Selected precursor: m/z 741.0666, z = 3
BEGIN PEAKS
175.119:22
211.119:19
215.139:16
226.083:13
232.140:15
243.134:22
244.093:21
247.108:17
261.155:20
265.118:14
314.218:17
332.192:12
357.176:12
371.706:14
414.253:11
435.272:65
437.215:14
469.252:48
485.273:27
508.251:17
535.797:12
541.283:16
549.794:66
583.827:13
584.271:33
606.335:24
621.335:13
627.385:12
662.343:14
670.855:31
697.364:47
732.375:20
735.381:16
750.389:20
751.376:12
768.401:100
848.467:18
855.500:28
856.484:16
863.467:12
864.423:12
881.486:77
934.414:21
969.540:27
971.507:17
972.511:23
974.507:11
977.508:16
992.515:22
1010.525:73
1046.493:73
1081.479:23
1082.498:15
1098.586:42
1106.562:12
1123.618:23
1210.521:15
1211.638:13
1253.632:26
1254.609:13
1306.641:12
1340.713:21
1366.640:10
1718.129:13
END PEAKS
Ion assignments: 768.401 is y7+, 881.486 is y8+, 1010.525 is y9+, 549.794 is b9++, 469.252 is y4+, 697.364 is y6+, 1098.586 is b9+, 584.271 is y5+, 670.855 is b11++, 855.500 is b7+, 485.273 is b8++, 969.540 is b8+, 606.335 is b10++, 1123.618 is y10+, 972.511 is b17-NH3++, 243.134 is int LE, 992.515 is y9-H2O+, 244.093 is int NE, 1340.713 is b11+, 261.155 is y2+, 750.389 is y7-H2O+, 314.218 is b2+, 735.381 is p-NH3+++, 541.283 is b9-NH3++, 215.139 is int LE-CO, 662.343 is b11-NH3++, 437.215 is int ALDH, 371.706 is b6++, 226.083 is int NE-H2O, 751.376 is y7-NH3+, 627.385 is b5+, 332.192 is y3+, 863.467 is y8-H2O+, 357.176 is int INE
Suggested sequence: KK(cam)LEADINELEIALDHANK (doubtful, 30%); K(cam)KLEADINELEIALDHANK (doubtful, 30%); (cam)-KKLEADINELEIALDHANK (doubtful, 15%)
These differ only in where the modification sits.
Precursor neutral mass: 2220.178 Da

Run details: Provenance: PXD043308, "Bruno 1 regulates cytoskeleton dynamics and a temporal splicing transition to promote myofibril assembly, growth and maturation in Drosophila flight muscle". Species sampled: Drosophila melanogaster. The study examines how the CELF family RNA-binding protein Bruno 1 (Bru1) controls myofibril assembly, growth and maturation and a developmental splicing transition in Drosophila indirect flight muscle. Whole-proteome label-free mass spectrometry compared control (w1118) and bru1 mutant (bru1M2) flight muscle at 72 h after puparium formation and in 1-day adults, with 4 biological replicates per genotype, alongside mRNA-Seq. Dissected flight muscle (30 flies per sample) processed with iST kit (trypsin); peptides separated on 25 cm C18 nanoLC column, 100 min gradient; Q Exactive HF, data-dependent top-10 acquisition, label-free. Conditions of this sample: material: flight muscle. Peptides were produced with trypsin as the protease. These are HCD spectra acquired on Q Exactive HF.